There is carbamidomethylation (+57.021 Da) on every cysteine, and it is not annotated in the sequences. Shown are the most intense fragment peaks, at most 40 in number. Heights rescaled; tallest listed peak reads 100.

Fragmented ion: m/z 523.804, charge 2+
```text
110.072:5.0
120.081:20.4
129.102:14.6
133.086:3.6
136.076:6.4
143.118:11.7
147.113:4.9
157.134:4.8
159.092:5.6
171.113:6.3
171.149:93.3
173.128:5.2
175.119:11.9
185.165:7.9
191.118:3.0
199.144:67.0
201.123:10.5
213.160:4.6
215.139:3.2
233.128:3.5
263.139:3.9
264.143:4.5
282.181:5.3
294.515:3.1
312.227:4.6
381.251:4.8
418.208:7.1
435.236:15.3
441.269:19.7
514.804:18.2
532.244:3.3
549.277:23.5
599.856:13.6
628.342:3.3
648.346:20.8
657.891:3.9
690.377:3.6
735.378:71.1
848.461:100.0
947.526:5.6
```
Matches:
1) VVISVNPYR [secure]
PTMs: none
Explained intensity: 73%
Source protein: Unconventional myosin-Ib (MYO1B, O43795)
Organism: Homo sapiens
Labelled peaks:
```text
110.072:5.0 [none]
120.081:20.4 [none]
129.102:14.6 [none]
133.086:3.6 [none]
136.076:6.4 [Y immonium]
143.118:11.7 [none]
147.113:4.9 [none]
157.134:4.8 [none]
159.092:5.6 [none]
171.113:6.3 [none]
171.149:93.3 [a2]
173.128:5.2 [int IS-CO]
175.119:11.9 [y1]
185.165:7.9 [int VI-CO]
191.118:3.0 [none]
199.144:67.0 [b2]
201.123:10.5 [int IS]
213.160:4.6 [int VI]
215.139:3.2 [none]
233.128:3.5 [none]
263.139:3.9 [none]
264.143:4.5 [none]
282.181:5.3 [none]
294.515:3.1 [none]
312.227:4.6 [b3]
381.251:4.8 [b4-H2O]
418.208:7.1 [y3-NH3]
435.236:15.3 [y3]
441.269:19.7 [none]
514.804:18.2 [none]
532.244:3.3 [none]
549.277:23.5 [y4]
599.856:13.6 [none]
628.342:3.3 [none]
648.346:20.8 [y5]
657.891:3.9 [none]
690.377:3.6 [none]
735.378:71.1 [y6]
848.461:100.0 [y7]
947.526:5.6 [y8]
```

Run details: Source organism: Homo sapiens. Conditions of this sample: strain: HUVEC; material: endothelial cell lysate immunoprecipitate; treatment: VEGF; time: 60 min; method: nanoLC-MS/MS Q Exactive, label-free DDA. Spectra were acquired by HCD fragmentation.